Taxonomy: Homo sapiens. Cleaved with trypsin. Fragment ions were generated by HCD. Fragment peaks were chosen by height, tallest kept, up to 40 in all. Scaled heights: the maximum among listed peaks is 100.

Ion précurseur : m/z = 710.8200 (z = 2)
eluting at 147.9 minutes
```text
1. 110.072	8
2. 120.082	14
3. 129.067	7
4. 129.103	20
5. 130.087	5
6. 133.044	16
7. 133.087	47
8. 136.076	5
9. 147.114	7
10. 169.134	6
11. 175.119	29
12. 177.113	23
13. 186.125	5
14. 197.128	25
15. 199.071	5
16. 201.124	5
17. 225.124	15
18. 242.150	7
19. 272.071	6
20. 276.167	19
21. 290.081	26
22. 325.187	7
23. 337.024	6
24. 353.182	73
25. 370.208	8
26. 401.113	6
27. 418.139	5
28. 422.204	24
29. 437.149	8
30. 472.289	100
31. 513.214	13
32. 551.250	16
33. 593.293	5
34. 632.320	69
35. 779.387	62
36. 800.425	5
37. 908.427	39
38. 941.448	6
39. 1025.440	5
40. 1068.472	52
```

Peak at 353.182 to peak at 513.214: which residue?
Gap: 160.032 | Match: cysteine (C) with carbamidomethylation | Residue mass: 160.031

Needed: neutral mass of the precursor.
The value is 1419.625 Da, the product of (m/z − 1.00728) and 2.

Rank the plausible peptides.
[-17.0265]-QLQC[+57.0215]EFC[+57.0215]PVTR
How sure: 99%

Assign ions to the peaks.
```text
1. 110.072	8 ?
2. 120.082	14 imm(F)
3. 129.067	7 ?
4. 129.103	20 ?
5. 130.087	5 ?
6. 133.044	16 imm(C(cam))
7. 133.087	47 ?
8. 136.076	5 ?
9. 147.114	7 ?
10. 169.134	6 ?
11. 175.119	29 y1
12. 177.113	23 ?
13. 186.125	5 ?
14. 197.128	25 a2
15. 199.071	5 ?
16. 201.124	5 int. VT
17. 225.124	15 b2
18. 242.150	7 int. LQ
19. 272.071	6 int. C[+57.0215]E-H2O
20. 276.167	19 y2
21. 290.081	26 int. C[+57.0215]E
22. 325.187	7 a3
23. 337.024	6 ?
24. 353.182	73 b3
25. 370.208	8 ?
26. 401.113	6 ?
27. 418.139	5 int. QC[+57.0215]E
28. 422.204	24 ?
29. 437.149	8 int. C[+57.0215]EF
30. 472.289	100 y4
31. 513.214	13 b4
32. 551.250	16 ?
33. 593.293	5 ?
34. 632.320	69 y5
35. 779.387	62 y6
36. 800.425	5 ?
37. 908.427	39 y7
38. 941.448	6 ?
39. 1025.440	5 ?
40. 1068.472	52 y8
```

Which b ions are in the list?
b2, b3 and b4.

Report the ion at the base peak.
m/z 472.289, ion y4, the last 4 residues (PVTR), charge 1+.

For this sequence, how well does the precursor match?
The calculated value is m/z 710.8210, and the resulting error is -1.4 ppm.